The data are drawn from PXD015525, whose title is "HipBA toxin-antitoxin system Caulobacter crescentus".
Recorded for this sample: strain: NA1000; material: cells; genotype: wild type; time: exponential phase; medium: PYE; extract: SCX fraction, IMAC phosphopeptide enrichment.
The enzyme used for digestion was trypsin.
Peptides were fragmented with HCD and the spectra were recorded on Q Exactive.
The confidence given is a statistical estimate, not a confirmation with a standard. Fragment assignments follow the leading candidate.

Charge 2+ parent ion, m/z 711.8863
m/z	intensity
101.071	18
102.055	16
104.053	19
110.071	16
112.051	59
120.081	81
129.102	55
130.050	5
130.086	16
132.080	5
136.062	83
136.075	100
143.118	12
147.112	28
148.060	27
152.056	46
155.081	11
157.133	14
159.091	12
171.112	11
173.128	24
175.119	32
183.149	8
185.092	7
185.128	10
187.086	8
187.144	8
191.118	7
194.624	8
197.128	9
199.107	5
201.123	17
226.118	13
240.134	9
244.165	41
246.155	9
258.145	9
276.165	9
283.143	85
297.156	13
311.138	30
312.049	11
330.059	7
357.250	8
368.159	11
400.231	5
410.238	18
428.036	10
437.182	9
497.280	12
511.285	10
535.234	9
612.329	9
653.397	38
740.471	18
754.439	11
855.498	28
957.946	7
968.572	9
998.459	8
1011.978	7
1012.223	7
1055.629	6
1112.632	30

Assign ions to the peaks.
m/z 120.08: F immonium
m/z 129.10: y1-H2O
m/z 130.09: y1-NH3
m/z 136.08: Y immonium
m/z 147.11: y1
m/z 157.13: int(AI-CO)
m/z 171.11: int(TP-CO)
m/z 173.13: int(SL-CO)
m/z 185.13: int(AI)
m/z 199.11: int(TP)
m/z 201.12: int(SL)
m/z 226.12: int(PAG)
m/z 240.13: int(GSL-H2O)
m/z 244.17: y2
m/z 258.15: int(GSL)
m/z 283.14: a2
m/z 297.16: int(PAGA)
m/z 311.14: b2
m/z 357.25: y3
m/z 368.16: b3
m/z 410.24: int(PAGAI)
m/z 437.18: b4-H2O
m/z 653.40: y7
m/z 754.44: y8
m/z 855.50: y9
m/z 968.57: y10
m/z 1055.63: y11
m/z 1112.63: y12

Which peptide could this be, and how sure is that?
YFGSLTTPAGAIPK 99%

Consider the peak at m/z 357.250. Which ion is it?
The peak at m/z 357.250 is y3: the last 3 residues (IPK), charge 1+.